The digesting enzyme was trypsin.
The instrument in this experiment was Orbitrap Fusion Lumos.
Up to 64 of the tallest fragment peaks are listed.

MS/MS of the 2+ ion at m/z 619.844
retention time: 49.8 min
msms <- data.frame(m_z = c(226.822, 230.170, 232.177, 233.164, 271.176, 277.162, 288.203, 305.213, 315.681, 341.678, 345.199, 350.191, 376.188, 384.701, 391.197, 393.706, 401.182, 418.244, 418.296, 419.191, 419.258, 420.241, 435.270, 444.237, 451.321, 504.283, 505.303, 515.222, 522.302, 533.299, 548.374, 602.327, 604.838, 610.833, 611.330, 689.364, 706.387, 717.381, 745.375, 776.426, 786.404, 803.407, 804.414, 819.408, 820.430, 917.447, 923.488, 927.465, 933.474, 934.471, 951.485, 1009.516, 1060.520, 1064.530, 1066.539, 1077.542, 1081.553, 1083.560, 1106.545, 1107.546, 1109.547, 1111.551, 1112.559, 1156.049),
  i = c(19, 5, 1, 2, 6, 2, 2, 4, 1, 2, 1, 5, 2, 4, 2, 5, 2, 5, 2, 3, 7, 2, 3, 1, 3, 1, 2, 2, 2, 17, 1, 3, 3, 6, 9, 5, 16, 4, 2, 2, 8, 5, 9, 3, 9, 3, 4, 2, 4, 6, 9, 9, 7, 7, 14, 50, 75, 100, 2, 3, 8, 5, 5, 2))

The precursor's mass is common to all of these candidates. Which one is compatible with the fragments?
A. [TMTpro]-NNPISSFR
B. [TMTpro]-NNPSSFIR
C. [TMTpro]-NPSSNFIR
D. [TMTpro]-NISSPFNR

[TMTpro]-NNPSSFIR, option B.

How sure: very strong
Marked peaks: y2-NH3 = 271.176 | y2 = 288.203 | intact tag = 305.213 | y3-NH3 = 418.244 | internal-PSSF = 419.191 | b1 = 419.258 | y3 = 435.270 | a2 = 505.303 | y4 = 522.302 | b2 = 533.299 | p-H2O^2 = 610.833 | p-NH3^2 = 611.330 | y6-NH3 = 689.364 | y6 = 706.387 | b4 = 717.381 | a5 = 776.426 | b5-H2O = 786.404 | y7-NH3 = 803.407 | b5 = 804.414 | y7 = 820.430 | a6 = 923.488 | b6-H2O = 933.474 | b6 = 951.485